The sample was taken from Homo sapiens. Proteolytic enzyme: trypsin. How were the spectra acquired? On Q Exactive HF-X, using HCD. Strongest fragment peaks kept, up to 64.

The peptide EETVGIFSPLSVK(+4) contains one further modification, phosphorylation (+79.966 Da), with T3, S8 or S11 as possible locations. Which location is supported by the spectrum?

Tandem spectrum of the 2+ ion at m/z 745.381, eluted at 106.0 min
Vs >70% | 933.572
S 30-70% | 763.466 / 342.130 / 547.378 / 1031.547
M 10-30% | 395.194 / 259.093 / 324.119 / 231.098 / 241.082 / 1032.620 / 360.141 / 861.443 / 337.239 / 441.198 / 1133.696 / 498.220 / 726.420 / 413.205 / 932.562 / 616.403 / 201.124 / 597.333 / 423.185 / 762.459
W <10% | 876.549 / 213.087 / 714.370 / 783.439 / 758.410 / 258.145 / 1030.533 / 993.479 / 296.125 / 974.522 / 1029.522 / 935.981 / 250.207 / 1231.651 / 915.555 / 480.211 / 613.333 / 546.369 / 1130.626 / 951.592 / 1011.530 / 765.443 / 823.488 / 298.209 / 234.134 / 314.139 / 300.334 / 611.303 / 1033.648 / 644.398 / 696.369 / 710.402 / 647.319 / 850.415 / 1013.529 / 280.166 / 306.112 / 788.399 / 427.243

Placement on S8 fits y3 at 337.239 and y5 at 547.378; placement on S11 does not. Compatible with b3 at 360.141, y7 at 861.443 and y9 at 1031.547: S8. Not compatible: T3. Modification site S8, peptide EETVGIFS(ph)PLSVK(+4).

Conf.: firm, 99%
Fragment matches: internal TV (201.124), a2 (231.098), b2-18 (241.082), y2 (250.207), internal TVG (258.145), b2 (259.093), y3 (337.239), b3-18 (342.130), b3 (360.141), b4-18 (441.198), b5-18 (498.220), y5 (547.378), b6-18 (611.303), y6-98 (616.403), y6-18 (696.369), y6 (714.370), y7-98 (763.466), y7 (861.443), y8-98 (876.549), y9-98 (933.572), y8 (974.522), y9-18 (1013.529), y9 (1031.547), y10 (1130.626), y11-98 (1133.696), y11 (1231.651)